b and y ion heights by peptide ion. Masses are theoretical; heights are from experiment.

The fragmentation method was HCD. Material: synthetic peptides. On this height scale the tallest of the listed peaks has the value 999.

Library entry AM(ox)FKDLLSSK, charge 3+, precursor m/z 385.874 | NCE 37
147.113 669 y1
219.080 240 b2
234.145 719 y2
305.139 20 b5^2+
321.177 999 y3
366.148 50 b3
395.737 20 y7^2+
434.261 240 y4
469.271 10 y8^2+
547.345 70 y5
609.270 110 b5
662.372 120 y6
722.354 20 b6
790.467 50 y7

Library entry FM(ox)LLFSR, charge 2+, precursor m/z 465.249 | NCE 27
175.119 30 y1
262.151 50 y2
295.111 340 b2
391.715 70 y6^2+
408.195 130 b3
409.219 240 y3
521.279 20 b4
522.303 360 y4
635.388 999 y5
782.423 100 y6

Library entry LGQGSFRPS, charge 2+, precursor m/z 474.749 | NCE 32
171.113 130 b2
203.103 230 y2
297.156 30 y5^2+
299.171 70 b3
359.204 150 y3
418.206 20 y8^2+
506.272 200 y4
593.304 210 y5
650.326 999 y6
746.394 30 b7
778.384 180 y7
835.406 749 y8

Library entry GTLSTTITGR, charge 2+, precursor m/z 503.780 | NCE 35
159.076 150 b2
175.119 70 y1
232.140 70 y2
272.160 30 b3
333.188 210 y3
359.193 50 b4
446.272 240 y4
547.320 450 y5
648.367 539 y6
735.400 999 y7
848.484 200 y8

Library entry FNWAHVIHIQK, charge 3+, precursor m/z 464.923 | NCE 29
147.113 699 y1
262.119 559 b2
263.161 100 y4^2+
275.171 470 y2
388.255 460 y3
437.767 999 y7^2+
473.285 719 y8^2+
525.314 659 y4
566.325 849 y9^2+
623.346 749 y10^2+
638.398 699 y5
656.294 70 b5
737.467 549 y6
874.526 440 y7
945.563 270 y8

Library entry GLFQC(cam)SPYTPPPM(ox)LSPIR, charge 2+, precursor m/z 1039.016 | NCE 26
175.119 30 y1
318.181 30 b3
385.256 70 y3
446.240 40 b4
472.288 50 y4
512.286 10 y9^2+
606.270 60 b5
692.868 20 y12^2+
693.302 120 b6
816.400 10 y14^2+
829.460 20 y7
880.429 40 y15^2+
926.513 70 y8
953.419 40 b8
953.963 40 y16^2+
1023.566 999 y9
1054.466 320 b9
1124.613 100 y10
1151.519 20 b10
1287.677 20 y11
1384.729 270 y12
1471.761 80 y13
1631.792 30 y14

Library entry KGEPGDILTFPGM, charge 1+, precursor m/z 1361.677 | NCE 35
186.124 60 b2
304.133 669 y3
315.166 559 b3
412.219 90 b4
451.201 310 y4
469.241 90 b5
552.249 70 y5
584.267 999 b6
697.352 779 b7
810.436 599 b8
911.483 450 b9
1047.518 90 y10
1058.552 390 b10

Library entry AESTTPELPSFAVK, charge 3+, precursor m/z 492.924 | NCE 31
147.113 170 y1
159.113 80 y3^2+
201.087 130 b2
232.647 70 y4^2+
246.181 70 y2
288.119 10 b3
317.218 280 y3
324.689 440 y6^2+
381.231 60 y7^2+
389.167 20 b4
464.287 90 y4
490.214 30 b5
494.279 100 y9^2+
544.803 40 y10^2+
551.319 210 y5
648.372 999 y6
716.310 60 b7
761.456 130 y7
890.498 50 y8
987.551 40 y9